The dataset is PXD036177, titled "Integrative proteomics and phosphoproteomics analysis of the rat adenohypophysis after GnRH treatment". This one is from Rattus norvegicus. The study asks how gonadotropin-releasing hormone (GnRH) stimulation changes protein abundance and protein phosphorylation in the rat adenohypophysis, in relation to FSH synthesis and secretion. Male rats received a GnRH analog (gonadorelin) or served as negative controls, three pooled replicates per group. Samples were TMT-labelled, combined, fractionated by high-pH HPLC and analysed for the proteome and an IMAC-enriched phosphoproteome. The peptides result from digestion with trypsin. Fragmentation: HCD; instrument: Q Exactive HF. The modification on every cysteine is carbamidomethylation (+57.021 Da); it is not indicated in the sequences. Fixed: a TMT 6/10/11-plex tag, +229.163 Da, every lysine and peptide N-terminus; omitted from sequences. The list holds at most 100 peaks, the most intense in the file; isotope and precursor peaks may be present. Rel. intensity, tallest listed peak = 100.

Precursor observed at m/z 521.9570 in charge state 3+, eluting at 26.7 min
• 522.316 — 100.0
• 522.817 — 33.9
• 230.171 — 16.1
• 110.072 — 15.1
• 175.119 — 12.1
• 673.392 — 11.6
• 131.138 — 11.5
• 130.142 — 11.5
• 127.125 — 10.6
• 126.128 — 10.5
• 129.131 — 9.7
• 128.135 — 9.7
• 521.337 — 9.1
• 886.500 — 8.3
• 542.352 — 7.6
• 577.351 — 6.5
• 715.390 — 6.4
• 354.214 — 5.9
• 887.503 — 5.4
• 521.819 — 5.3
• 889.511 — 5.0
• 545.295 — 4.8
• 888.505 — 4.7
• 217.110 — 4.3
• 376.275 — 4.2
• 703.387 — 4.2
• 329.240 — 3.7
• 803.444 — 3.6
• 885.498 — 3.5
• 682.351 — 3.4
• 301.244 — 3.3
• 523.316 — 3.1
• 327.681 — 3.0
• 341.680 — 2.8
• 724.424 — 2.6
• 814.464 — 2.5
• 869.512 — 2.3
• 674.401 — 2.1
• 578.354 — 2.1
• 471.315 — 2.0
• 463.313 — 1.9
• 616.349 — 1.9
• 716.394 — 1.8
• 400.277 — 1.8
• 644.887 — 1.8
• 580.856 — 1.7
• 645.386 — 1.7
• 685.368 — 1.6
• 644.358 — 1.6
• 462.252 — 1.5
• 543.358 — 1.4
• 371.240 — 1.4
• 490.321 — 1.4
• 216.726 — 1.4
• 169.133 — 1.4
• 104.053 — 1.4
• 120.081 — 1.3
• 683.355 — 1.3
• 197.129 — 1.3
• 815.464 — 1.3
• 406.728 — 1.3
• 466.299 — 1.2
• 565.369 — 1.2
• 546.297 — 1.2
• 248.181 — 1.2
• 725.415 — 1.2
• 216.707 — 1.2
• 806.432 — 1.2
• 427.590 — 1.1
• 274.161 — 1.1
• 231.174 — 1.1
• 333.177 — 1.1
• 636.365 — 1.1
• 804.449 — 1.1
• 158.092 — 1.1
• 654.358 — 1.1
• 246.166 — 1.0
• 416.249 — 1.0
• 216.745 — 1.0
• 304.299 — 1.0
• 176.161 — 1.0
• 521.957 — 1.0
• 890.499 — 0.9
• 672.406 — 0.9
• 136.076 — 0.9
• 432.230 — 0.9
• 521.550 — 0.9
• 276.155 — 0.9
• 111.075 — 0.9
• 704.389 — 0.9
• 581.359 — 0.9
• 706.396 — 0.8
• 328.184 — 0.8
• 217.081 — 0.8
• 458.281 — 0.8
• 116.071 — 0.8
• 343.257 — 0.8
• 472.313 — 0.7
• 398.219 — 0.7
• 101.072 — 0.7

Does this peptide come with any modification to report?
No modifications to list.

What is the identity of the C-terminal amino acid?
Lysine, written K.

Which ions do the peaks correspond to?
110.072 Imm-H, 111.075 Imm-H iso1, 120.081 Imm-F, 126.128 tag reporter, 127.125 tag reporter, 128.135 tag reporter, 129.131 tag reporter, 130.142 tag reporter, 131.138 tag reporter, 230.171 cleaved tag, 231.174 cleaved tag iso1, 376.275 y1+, 432.230 b2+, 490.321 y2+, 521.957 prec+++, 577.351 y3+, 578.354 y3+ iso1, 616.349 b4+, 685.368 b5-H2O+, 703.387 b5+, 704.389 b5+ iso1, 706.396 y4-H2O+, 724.424 y4+

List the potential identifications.
1. SDIASHFSNK | 0.99
Probable co-eluting peptide: VAAAMPVR/2 at m/z 522.32, with 175.119 y1+, 371.240 y3+, 400.277 b2+, 471.315 b3+, 542.352 b4+, 644.358 y6+, 673.392 b5+, 715.390 y7+, 869.512 b7+